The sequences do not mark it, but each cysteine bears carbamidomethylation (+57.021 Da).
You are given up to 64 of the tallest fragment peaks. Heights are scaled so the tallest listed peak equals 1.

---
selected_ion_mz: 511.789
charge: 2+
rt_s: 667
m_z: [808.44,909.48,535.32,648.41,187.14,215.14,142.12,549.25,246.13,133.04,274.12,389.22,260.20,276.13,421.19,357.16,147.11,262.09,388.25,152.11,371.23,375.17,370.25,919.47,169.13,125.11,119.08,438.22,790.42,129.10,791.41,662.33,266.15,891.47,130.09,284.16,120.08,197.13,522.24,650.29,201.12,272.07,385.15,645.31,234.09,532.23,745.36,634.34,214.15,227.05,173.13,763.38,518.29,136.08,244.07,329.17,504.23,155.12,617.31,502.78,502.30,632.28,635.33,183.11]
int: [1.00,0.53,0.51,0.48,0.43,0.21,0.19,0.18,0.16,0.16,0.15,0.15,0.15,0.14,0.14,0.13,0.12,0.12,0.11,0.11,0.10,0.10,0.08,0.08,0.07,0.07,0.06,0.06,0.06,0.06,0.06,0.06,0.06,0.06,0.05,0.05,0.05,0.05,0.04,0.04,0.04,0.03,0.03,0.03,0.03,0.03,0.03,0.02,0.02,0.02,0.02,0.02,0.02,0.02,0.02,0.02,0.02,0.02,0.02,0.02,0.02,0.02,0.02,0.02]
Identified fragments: y(1) +K (147.11) | y(2) +I (260.20) | y(3) +Q (388.25) | y(4) +F (535.32) | y(5) +L (648.41) | y(6) +C (808.44) | y(7) +T (909.48) | b(2) +LT (215.14) | b(3) +C (375.17) | b(5) +LF (635.33) | b(6) +Q (763.38) | y(1)-H2O (129.10) | y(1)-NH3 (130.09) | y(3)-H2O (370.25) | y(3)-NH3 (371.23) | y(4)-NH3 (518.29) | y(6)-NH3 (791.41) | y(7)-H2O (891.47) | b(2)-H2O (197.13) | b(3)-H2O (357.16) | b(5)-H2O (617.31) | b(6)-H2O (745.36) | a(2) (187.14) | precursor-H2O^2 (502.78) | internal TC-CO (234.09) | internal TC-H2O (244.07) | internal CL-CO (246.13) | internal TC (262.09) | internal CL (274.12) | internal FQ (276.13) | internal LFQ (389.22) | internal CLF (421.19) | internal LFQI (502.30) | internal TCLF (522.24) | internal CLFQ (549.25) | Imm-F (120.08) | Imm-C(cam) (133.04)
Suggested sequence: LTCLFQIK
Confidence: high
Not ruled out: none close
Molecular formula: C47H79N11O12S; Monoisotopic mass: 1021.5630 Da; Observed mass: 1021.563 Da; Stretches of unproven order: none

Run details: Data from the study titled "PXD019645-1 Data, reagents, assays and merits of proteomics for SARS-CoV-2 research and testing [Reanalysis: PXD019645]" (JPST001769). Proteins were subjected to digestion with trypsin. MS/MS acquired on Orbitrap Fusion Lumos.